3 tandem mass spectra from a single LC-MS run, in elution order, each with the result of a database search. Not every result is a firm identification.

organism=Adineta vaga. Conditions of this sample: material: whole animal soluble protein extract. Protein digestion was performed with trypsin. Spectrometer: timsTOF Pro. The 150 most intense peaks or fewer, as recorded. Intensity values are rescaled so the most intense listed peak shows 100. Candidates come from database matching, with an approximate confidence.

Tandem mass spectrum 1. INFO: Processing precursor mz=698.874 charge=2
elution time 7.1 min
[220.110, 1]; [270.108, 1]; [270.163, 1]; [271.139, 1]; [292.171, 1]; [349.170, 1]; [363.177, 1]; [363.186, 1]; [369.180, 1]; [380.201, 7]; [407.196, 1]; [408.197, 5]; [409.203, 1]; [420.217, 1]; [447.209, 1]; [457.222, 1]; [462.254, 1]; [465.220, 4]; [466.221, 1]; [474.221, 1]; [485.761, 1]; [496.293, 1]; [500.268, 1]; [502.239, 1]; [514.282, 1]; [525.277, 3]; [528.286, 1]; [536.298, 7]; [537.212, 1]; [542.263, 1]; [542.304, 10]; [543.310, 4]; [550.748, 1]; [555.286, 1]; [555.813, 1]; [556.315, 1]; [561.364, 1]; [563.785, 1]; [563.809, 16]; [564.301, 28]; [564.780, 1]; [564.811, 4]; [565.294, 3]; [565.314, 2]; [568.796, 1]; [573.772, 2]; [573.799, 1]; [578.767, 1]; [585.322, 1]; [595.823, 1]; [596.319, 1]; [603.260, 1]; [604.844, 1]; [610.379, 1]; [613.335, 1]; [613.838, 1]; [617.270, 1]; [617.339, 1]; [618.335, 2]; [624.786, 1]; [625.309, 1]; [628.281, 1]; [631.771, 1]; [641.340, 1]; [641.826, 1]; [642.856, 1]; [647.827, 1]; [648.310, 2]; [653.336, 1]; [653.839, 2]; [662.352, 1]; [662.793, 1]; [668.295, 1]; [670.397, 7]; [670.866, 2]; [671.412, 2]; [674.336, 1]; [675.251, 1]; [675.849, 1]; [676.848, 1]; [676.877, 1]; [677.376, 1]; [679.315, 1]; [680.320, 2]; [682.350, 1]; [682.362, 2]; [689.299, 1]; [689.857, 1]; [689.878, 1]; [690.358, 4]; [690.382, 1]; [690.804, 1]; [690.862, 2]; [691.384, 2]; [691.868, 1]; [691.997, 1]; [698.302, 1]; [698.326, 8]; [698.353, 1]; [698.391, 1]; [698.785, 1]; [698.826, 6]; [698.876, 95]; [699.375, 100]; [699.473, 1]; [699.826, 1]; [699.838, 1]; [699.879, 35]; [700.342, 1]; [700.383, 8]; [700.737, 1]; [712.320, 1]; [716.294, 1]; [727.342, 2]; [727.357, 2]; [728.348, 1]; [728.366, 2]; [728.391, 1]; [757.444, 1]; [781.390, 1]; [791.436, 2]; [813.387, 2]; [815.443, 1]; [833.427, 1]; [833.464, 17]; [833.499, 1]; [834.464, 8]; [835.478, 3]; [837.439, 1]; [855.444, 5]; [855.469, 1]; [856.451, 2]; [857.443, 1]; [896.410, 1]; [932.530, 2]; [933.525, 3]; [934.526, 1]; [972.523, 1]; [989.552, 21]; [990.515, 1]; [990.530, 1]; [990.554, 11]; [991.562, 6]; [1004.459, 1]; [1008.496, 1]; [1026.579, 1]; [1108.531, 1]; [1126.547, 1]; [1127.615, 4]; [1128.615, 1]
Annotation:
* 699.375 = precursor++ isotope
* 698.876 = precursor++
* 989.552 = y9
* 833.464 = y7
* 563.809 = y10++
* 990.554 = y9 isotope
* 542.304 = y5
* 834.464 = y7 isotope
* 380.201 = a4
* 670.397 = y6
* 991.562 = y9 2nd isotope
* 408.197 = b4
* 855.444 = b8
* 465.220 = b5
* 690.358 = precursor-NH3++
* 543.310 = y5 isotope
* 525.277 = y5-NH3
* 933.525 = y8 isotope
* 932.530 = y8
* 727.357 = b7
* 856.451 = b8 isotope
* 690.862 = precursor-NH3++ isotope
* 728.366 = b7 isotope
* 457.222 = int HGVY
* 689.878 = precursor-H2O++
* 447.209 = b5-H2O
* 271.139 = b3
* 613.335 = y11++
* 972.523 = y9-NH3
* 613.838 = y11++ isotope
* 837.439 = b8-H2O
* 690.382 = precursor-H2O++ isotope
* 409.203 = b4 isotope
* 934.526 = y8 2nd isotope
* 466.221 = b5 isotope
Possible sequences:
1. GNVHGVYKPGNVR [99%]
Modified residues: none; Explained intensity: 61%; Bonds covered: 7 of 12

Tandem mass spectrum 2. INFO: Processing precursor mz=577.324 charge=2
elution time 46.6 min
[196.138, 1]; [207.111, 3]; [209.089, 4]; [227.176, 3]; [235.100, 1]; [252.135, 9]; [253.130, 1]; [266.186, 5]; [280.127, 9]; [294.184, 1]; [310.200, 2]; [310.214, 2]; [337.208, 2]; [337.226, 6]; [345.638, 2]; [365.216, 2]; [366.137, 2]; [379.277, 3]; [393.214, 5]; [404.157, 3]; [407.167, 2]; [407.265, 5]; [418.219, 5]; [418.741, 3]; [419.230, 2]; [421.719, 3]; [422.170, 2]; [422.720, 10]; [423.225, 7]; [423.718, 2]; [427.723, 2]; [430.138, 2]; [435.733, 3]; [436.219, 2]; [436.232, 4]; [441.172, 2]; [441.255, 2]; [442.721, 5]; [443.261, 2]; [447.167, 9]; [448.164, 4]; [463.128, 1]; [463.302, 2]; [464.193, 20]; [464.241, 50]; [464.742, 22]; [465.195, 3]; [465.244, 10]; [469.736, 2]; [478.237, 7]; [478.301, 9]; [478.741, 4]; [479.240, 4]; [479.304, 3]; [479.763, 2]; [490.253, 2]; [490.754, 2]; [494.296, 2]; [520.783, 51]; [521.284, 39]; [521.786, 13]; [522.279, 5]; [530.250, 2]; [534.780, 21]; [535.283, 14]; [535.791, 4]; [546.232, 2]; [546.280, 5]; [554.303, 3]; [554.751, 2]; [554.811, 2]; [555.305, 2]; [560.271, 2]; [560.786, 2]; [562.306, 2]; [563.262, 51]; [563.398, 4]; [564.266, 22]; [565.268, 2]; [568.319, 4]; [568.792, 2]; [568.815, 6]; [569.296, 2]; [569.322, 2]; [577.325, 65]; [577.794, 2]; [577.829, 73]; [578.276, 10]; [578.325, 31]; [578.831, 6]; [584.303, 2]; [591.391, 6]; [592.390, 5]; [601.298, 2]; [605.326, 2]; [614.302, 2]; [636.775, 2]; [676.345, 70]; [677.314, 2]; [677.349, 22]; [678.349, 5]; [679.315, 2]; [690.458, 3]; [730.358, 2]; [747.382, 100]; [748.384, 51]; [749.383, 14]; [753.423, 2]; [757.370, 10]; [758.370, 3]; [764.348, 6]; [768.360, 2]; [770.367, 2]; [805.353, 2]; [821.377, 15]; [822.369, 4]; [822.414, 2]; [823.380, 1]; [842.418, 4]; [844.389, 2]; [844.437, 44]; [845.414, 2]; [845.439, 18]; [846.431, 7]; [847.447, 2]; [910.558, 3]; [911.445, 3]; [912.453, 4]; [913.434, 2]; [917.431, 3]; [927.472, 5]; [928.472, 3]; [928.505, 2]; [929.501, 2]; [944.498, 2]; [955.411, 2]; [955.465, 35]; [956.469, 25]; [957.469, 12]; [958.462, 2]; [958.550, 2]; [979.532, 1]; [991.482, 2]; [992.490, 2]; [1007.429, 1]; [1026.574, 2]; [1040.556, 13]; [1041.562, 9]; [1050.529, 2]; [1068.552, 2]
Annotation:
* 747.382 = y6
* 577.829 = precursor++ isotope
* 676.345 = y5
* 577.325 = precursor++
* 563.262 = y4
* 520.783 = y9++
* 748.384 = y6 isotope
* 464.241 = y8++
* 844.437 = y7
* 521.284 = y9++ isotope
* 578.325 = precursor++ 2nd isotope
* 464.742 = y8++ isotope
* 677.349 = y5 isotope
* 564.266 = y4 isotope
* 464.193 = y3
* 845.439 = y7 isotope
* 749.383 = y6 2nd isotope
* 521.786 = y9++ 2nd isotope
* 1040.556 = y9
* 465.244 = y8++ 2nd isotope
* 422.720 = y7++
* 478.301 = b5
* 252.135 = int T[Dehydrated]PA
* 447.167 = y3-NH3
* 1041.562 = y9 isotope
* 423.225 = y7++ isotope
* 578.831 = precursor++ 3rd isotope
* 568.815 = precursor-NH3++
* 591.391 = b6
* 927.472 = y8
* 407.265 = b4
* 678.349 = y5 2nd isotope
* 568.319 = precursor-H2O++
* 928.472 = y8 isotope
* 479.304 = b5 isotope
* 465.195 = y3 isotope
* 227.176 = b2
* 690.458 = b7
* 546.232 = y4-NH3
* 569.322 = precursor-NH3++ isotope
* 565.268 = y4 2nd isotope
* 365.216 = int IT[Dehydrated]PA
* 730.358 = y6-NH3
* 310.214 = b3
* 294.184 = int IT[Dehydrated]P
* 979.532 = b9
Possible sequences:
1. LIT[Dehydrated]PAIVC[Carbamidomethyl]ER [90%]
Modified residues: dehydration on T3 and carbamidomethylation on C8; Explained intensity: 70%; Bonds covered: 8 of 9

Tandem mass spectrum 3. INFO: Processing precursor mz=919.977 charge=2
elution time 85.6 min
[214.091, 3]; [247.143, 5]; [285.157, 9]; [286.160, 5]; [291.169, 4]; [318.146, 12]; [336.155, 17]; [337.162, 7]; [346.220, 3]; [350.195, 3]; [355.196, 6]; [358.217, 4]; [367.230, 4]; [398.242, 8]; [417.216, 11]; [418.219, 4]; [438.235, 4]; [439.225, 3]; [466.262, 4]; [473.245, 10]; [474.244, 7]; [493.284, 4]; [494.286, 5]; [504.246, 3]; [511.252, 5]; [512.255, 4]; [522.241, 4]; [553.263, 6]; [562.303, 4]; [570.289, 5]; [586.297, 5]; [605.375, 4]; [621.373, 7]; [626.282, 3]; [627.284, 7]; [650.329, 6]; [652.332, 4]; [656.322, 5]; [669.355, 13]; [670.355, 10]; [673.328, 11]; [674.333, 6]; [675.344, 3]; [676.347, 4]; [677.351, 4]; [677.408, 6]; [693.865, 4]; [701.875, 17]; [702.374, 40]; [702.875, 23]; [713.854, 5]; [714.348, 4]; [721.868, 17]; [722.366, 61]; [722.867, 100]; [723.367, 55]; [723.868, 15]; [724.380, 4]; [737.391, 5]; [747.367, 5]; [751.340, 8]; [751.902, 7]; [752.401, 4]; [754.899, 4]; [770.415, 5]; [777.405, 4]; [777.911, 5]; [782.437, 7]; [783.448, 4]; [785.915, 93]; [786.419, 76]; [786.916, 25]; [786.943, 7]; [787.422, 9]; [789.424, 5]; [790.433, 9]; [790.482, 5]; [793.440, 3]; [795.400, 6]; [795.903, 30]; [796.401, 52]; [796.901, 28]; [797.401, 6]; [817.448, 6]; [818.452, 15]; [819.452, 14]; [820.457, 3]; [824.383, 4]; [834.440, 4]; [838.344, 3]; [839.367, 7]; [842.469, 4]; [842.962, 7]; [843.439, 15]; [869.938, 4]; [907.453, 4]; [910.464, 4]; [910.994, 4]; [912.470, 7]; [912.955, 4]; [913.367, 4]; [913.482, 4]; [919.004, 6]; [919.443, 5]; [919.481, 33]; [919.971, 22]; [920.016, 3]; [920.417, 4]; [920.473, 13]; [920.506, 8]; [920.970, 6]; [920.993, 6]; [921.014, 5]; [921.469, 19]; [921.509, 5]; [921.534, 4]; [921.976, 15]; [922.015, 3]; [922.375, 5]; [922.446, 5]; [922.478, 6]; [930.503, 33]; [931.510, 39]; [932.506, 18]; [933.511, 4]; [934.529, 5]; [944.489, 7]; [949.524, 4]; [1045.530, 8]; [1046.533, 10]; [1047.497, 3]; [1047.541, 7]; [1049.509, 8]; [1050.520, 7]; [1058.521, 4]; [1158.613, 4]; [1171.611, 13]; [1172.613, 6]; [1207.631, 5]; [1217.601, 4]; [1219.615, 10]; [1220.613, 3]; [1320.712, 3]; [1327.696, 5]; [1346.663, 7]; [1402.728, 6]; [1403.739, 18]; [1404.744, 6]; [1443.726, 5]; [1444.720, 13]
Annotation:
* 702.374 = y12++ isotope
* 931.510 = y8 isotope
* 930.503 = y8
* 702.875 = y12++ 2nd isotope
* 932.506 = y8 2nd isotope
* 1403.739 = y12 isotope
* 701.875 = y12++
* 336.155 = b3
* 318.146 = b3-H2O
* 417.216 = b4-H2O
* 1046.533 = y9 isotope
* 1045.530 = y9
* 1047.541 = y9 2nd isotope
* 621.373 = y5
* 337.162 = b3 isotope
* 1402.728 = y12
* 1404.744 = y12 2nd isotope
* 933.511 = y8 3rd isotope
* 1158.613 = y10
* 910.464 = precursor-NH3++
* 418.219 = b4-H2O isotope
* 907.453 = b8
Possible sequences:
1. AYTVPFIDPPDGIYLR at M+2 [55%]
2. something unlisted [45%]